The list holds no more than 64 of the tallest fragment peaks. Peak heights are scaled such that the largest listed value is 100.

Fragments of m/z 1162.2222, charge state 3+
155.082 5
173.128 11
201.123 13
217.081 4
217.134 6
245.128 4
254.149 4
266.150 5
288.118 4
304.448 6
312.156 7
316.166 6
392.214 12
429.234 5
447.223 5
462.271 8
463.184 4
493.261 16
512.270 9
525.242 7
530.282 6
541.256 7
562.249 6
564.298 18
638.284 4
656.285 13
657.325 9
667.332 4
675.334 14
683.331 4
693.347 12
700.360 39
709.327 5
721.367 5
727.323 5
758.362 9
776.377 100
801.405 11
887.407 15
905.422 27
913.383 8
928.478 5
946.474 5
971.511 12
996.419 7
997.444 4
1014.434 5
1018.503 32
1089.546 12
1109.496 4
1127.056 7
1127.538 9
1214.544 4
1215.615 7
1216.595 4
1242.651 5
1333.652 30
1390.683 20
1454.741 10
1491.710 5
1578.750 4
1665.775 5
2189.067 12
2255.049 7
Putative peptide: TVLDTYPGVSEADAGETLSSTGPFALEPDATGTSK [99%]
Calculated monoisotopic mass: 3483.6417 Da
Matched intensity: 62%
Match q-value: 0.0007
Protein: Protein SON (SON, P18583)
Neutral mass: 3483.645 Da
Stretches of unproven order: T1-V2, L3-D4, P7-V9, S10-L18, P23-F24, P28-D29, G32-K35
Interpreted peaks:
155.082 5 int(PG)
173.128 11 a2
201.123 13 b2
217.081 4 int(DT)
217.134 6 int(PF-CO)
245.128 4 int(PF)
254.149 4 int(PGV)
266.150 5 ?
288.118 4 int(SEA)
304.448 6 ?
312.156 7 ?
316.166 6 int(PFA)
392.214 12 y4
429.234 5 b4
447.223 5 ?
462.271 8 ?
463.184 4 ?
493.261 16 y5
512.270 9 b5-H2O
525.242 7 ?
530.282 6 b5
541.256 7 ?
562.249 6 ?
564.298 18 y6
638.284 4 ?
656.285 13 ?
657.325 9 ?
667.332 4 y13++
675.334 14 b6-H2O
683.331 4 ?
693.347 12 b6
700.360 39 ?
709.327 5 ?
721.367 5 ?
727.323 5 ?
758.362 9 y8-H2O
776.377 100 y8
801.405 11 ?
887.407 15 y9-H2O
905.422 27 y9
913.383 8 ?
928.478 5 b9-H2O
946.474 5 b9
971.511 12 ?
996.419 7 ?
997.444 4 ?
1014.434 5 ?
1018.503 32 y10
1089.546 12 y11
1109.496 4 ?
1127.056 7 ?
1127.538 9 ?
1214.544 4 ?
1215.615 7 ?
1216.595 4 ?
1242.651 5 ?
1333.652 30 y13
1390.683 20 y14
1454.741 10 ?
1491.710 5 y15
1578.750 4 y16
1665.775 5 y17
2189.067 12 ?
2255.049 7 ?

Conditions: The sample was prepared from Homo sapiens. Digestion: trypsin. Mass spectrometer used: Q Exactive HF. Fragment m/z values are singly charged equivalents where a charge could be assigned, and as recorded otherwise.